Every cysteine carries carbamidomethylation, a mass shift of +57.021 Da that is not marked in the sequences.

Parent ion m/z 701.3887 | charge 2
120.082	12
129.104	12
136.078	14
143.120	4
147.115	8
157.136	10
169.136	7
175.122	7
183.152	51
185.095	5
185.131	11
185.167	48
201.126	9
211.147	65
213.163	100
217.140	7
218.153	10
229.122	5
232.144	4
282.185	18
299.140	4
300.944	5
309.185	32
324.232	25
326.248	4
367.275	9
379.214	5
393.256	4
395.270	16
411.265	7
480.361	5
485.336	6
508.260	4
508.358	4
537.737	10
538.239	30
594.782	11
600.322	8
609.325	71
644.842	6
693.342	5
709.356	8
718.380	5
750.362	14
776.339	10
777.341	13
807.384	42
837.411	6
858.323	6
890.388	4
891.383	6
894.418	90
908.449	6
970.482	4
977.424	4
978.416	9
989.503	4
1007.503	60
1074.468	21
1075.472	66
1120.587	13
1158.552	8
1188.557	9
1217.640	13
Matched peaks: y1+ +R 175.122 | y2+ +G 232.144 | y3+ +F 379.214 | y4+ +E 508.260 | y6+ +GQ 693.342 | y7+ +G 750.362 | y8+ +G 807.384 | y9+ +S 894.418 | y10+ +L 1007.503 | y11+ +L 1120.587 | y12+ +P 1217.640 | y12++ 609.325 | y13++ +A 644.842 | b2+ +IA 185.131 | b3+ +P 282.185 | b4+ +L 395.270 | b5+ +L 508.358 | y12-H2O++ 600.322 | a2+ 157.136 | a4+ 367.275 | a5+ 480.361 | int(PLL) 324.232 | int(PLLS) 411.265 | imm(F) 120.082
Assignment: IAPLLSGGGQEFGR
Confidence in the match: 0.99
Modified residues: none; Chemical formula: C62H100N18O19; Calculated monoisotopic mass: 1400.7412 Da; Backbone bonds with an ion: 12 of 13; From protein: Cysteine desulfurase family protein (RAK27_16265, A0AAW9JX89); Location: 220-233; Taxon: Carnobacterium maltaromaticum; Residues whose order the peaks leave open: G9-Q10
Likely interfering peptide: IMSYAQGFAQMR/2 at m/z 701.85, with y6+ 709.356 | y7+ 837.411 | y8+ 908.449 | y10+ 1158.552

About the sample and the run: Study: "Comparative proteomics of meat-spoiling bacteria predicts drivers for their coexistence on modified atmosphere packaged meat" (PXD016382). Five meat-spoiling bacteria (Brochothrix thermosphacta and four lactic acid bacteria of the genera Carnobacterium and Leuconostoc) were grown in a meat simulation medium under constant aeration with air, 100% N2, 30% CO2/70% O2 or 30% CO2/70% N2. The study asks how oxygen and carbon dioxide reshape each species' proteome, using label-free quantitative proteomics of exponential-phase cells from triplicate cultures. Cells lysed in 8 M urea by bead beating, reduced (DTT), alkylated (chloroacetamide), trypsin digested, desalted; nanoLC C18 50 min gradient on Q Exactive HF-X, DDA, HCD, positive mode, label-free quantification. Recorded for this sample: material: bacterial cells; medium: meat simulation medium; time: exponential growth phase. Protein digestion was performed with trypsin. Spectra were recorded on Q Exactive HF-X using HCD fragmentation.